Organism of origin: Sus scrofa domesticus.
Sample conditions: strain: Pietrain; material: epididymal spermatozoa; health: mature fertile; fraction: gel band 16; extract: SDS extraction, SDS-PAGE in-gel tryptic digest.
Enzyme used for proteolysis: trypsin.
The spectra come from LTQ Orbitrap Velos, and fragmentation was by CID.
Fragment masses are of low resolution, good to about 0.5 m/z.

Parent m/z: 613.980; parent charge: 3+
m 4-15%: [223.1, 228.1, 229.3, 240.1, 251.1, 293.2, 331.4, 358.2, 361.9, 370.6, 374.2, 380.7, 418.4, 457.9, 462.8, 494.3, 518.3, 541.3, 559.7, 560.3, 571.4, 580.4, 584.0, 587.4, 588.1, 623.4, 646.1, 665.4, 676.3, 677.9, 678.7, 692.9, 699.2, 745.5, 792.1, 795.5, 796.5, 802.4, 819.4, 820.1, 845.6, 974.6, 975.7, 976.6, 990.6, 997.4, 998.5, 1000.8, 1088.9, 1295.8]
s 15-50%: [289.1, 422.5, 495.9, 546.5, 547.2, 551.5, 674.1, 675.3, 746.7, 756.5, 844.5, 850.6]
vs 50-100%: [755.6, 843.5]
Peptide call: TTKYEVQFPAEKENR - confident, 99%
PTMs: none
Formula: C81H126N22O27
Share of listed intensity explained: 54%
Precursor neutral mass: 1838.918 Da
Annotated peaks:
289.1 → y2
418.4 → y3
546.5 → y4
675.3 → y5
843.5 → y7
422.5 → y7 2+
990.6 → y8
495.9 → y8 2+
674.1 → y11 2+
755.6 → y12 2+
819.4 → y13 2+
331.4 → b3
494.3 → b4
623.4 → b5
361.9 → b6 2+
850.6 → b7
518.3 → b13 3+
746.7 → y6 or y12-H2O 2+
676.3 → y5 isotope
844.5 → y7 isotope